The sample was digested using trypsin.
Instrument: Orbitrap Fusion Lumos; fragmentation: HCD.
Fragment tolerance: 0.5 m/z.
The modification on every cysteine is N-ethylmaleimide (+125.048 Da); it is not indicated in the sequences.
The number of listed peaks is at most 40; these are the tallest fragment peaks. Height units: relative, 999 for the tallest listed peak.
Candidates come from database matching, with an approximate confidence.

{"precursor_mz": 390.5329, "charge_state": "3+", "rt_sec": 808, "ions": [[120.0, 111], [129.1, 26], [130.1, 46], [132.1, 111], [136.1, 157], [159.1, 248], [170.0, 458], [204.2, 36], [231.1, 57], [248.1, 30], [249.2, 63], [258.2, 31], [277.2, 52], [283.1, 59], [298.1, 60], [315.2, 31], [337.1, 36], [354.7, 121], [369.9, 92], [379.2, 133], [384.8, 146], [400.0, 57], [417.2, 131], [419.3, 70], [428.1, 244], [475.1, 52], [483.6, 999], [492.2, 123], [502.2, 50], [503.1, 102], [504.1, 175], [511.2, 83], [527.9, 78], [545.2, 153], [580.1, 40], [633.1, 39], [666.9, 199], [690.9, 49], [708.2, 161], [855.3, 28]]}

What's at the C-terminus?
Lysine [K].

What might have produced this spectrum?
WQFYQNRK
ID confidence: 99%

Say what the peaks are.
120.0: imm F, 136.1: imm Y, 159.1: imm W, 298.1: b2-NH3, 315.2: b2, 354.7: y5(2+), 384.8: precursor-H2O(3+), 400.0: y3-NH3, 417.2: y3, 428.1: y6(2+), 483.6: y7-NH3(2+) or y7-H2O(2+), 492.2: y7(2+), 503.1: b7-H2O(2+), 545.2: y4, 708.2: y5, 855.3: y6

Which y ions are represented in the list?
y3, y4, y5, y6 and y7.

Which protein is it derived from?
Keratin, type II cuticular Hb1 (Krt81, Q9ERE2), residues 138 to 145 (other genes whose proteins hold it: 4).

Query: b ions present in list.
b2.